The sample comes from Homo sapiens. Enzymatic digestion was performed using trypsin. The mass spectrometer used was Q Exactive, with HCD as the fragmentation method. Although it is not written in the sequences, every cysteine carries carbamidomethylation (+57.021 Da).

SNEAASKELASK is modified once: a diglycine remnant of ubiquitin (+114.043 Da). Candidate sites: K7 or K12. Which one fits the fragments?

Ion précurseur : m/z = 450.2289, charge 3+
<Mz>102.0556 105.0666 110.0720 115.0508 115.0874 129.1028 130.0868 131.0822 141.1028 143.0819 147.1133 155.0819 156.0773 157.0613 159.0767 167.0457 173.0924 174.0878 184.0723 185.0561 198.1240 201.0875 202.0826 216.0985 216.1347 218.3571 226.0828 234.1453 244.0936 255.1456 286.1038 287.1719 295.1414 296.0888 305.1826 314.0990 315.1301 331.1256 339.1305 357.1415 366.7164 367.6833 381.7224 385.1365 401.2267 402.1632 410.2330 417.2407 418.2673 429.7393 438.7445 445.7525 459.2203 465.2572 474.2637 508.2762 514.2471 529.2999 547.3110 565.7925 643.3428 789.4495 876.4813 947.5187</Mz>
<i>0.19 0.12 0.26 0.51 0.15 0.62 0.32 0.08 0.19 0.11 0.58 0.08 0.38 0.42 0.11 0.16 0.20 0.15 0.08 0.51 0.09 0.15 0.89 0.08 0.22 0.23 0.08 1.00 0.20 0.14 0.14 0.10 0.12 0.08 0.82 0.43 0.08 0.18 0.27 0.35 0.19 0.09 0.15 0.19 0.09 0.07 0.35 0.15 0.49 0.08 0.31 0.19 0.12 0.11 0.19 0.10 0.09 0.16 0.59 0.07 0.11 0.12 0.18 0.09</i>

SNEAASK[+114.0429]ELASK, modified at K7. A modification at K7 accounts for y2 at 234.1453, y3 at 305.1826 and y5 at 547.3110, whereas one at K12 does not.

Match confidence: 99%
Interpreted peaks:
y1: 147.1133
y2: 234.1453
y3: 305.1826
y4: 418.2673
y5: 547.3110
y6: 789.4495
y7: 876.4813
y7++: 438.7445
y8: 947.5187
y8++: 474.2637
b2: 202.0826
b3: 331.1256
b4: 402.1632
y1-H2O: 129.1028
y1-NH3: 130.0868
y2-H2O: 216.1347
y3-H2O: 287.1719
y5-H2O: 529.2999
y7-H2O++: 429.7393
y8-H2O++: 465.2572
y10-NH3++: 565.7925
b2-H2O: 184.0723
b2-NH3: 185.0561
b3-NH3: 314.0990
b4-NH3: 385.1365
a2: 174.0878
internal-AA-CO: 115.0874
internal-AS-CO: 131.0822
internal-AA: 143.0819
internal-AS: 159.0767
internal-EA-CO: 173.0924
internal-EA: 201.0875
internal-NE-CO: 216.0985
internal-NE-H2O: 226.0828
internal-NE: 244.0936
internal-NEA: 315.1301
internal-SK[+114.0429]E: 459.2203
imm(E): 102.0556